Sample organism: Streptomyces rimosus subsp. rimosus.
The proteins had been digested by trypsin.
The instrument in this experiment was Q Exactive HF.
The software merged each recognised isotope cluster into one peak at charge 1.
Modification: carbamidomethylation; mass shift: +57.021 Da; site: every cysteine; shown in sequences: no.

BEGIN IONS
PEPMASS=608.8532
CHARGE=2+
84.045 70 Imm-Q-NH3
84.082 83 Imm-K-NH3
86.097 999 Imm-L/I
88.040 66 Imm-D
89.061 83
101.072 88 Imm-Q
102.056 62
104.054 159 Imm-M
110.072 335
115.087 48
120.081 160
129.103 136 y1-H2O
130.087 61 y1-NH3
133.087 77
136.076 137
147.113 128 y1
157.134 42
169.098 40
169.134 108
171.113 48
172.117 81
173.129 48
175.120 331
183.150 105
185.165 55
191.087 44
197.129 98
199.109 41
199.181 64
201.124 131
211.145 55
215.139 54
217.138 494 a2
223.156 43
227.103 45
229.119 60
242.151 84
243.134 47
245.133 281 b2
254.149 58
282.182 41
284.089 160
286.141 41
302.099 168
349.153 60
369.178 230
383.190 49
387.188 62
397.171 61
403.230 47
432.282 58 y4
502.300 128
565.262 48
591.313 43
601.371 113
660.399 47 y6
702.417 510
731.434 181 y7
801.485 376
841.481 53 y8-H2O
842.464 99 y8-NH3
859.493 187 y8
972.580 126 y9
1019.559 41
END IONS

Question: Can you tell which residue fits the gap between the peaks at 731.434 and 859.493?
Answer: Here the gap is 128.059, a match for glutamine (Q) with its residue mass of 128.059.

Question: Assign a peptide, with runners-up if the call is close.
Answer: MLIQADLTALK, 99%

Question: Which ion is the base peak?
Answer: The signal at m/z 86.097 is annotated Imm-L/I: the immonium ion of leucine or isoleucine.

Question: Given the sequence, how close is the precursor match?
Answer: That is an error of +1.8 ppm, since the calculated m/z is 608.8521.

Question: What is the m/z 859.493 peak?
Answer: For m/z 859.493, the assignment is y8: the last 8 residues (QADLTALK), charge 1+.

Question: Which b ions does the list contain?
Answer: b2.